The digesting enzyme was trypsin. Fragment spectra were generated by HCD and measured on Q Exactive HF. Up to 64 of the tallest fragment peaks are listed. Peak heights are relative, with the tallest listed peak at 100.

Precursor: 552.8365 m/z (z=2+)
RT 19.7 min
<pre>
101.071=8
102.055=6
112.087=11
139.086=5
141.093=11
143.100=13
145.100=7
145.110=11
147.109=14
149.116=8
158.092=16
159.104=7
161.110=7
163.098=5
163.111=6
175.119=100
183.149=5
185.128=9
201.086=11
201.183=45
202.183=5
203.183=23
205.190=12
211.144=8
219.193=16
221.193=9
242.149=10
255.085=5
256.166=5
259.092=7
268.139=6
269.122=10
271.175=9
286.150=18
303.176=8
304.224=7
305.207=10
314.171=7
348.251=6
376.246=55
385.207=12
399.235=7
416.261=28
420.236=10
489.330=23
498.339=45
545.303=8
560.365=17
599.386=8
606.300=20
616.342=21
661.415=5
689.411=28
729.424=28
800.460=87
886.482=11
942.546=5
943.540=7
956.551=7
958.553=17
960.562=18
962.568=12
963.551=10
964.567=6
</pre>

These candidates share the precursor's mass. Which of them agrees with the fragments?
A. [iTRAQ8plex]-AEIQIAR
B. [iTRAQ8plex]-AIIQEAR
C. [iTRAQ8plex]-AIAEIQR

Option C, [iTRAQ8plex]-AIAEIQR. Tally of matched b and y ions: 3 for A, 5 for B and 10 for C.

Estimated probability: 90%
Competing matches: [iTRAQ8plex]-ALAELQR (prob. 10%)
Assignments for the first candidate: y1 at 175.119 | b1 at 376.246 | y6 at 729.424 | b4 at 689.411 | y3 at 416.261 | b2 at 489.330 | y5 at 616.342 | y2-NH3 at 286.150 | b3 at 560.365 | y1-NH3 at 158.092 | imm(R-NH3) at 112.087 | y4 at 545.303 | y2 at 303.176 | imm(Q) at 101.071 | internal IAE at 314.171 | y3-NH3 at 399.235 | a1 at 348.251 | imm(E) at 102.055 | a4 at 661.415